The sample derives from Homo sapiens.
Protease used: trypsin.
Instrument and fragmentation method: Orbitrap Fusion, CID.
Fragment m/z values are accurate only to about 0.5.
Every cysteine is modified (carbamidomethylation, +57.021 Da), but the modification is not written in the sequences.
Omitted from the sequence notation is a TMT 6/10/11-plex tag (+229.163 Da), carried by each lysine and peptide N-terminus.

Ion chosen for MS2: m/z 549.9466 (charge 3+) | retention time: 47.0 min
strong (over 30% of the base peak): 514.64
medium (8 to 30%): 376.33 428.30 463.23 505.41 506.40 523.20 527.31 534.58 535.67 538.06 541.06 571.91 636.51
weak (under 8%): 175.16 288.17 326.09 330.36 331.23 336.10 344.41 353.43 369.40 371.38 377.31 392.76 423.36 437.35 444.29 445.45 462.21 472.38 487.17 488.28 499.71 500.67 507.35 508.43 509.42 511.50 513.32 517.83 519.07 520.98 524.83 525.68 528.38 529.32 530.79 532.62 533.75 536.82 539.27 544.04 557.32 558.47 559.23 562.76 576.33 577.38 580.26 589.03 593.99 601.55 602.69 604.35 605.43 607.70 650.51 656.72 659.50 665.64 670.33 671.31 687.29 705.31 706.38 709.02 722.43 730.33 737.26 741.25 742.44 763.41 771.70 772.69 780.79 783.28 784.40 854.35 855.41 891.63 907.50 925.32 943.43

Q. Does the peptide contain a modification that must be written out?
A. Yes, oxidation on W5.

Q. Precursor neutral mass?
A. Taking the proton mass 1.00728 off the m/z and then multiplying by 3 gives 1646.818 Da.

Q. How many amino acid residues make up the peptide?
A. Its length is 11 residues.

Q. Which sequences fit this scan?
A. YNPTW[Oxidation]HCIVGR, 0.90

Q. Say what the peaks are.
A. 371.38 is y6++, 444.29 is y4, 472.38 is y7++, 514.64 is b6-NH3++ or y8-NH3++, 523.20 is y8++ or b6++, 576.33 is a3, 705.31 is b4, 706.38 is b4 iso1, 907.50 is b5, 943.43 is y7

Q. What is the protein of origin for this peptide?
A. Dynein light chain 1, cytoplasmic (DYNLL1, P63167), residues 50 to 60; it is shared, with other genes numbering 1.

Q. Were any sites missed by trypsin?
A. Zero.

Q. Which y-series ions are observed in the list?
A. y4, y6 and y7.

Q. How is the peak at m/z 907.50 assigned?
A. Identity of m/z 907.50: b5 - the first 5 residues (YNPTW), charge 1+.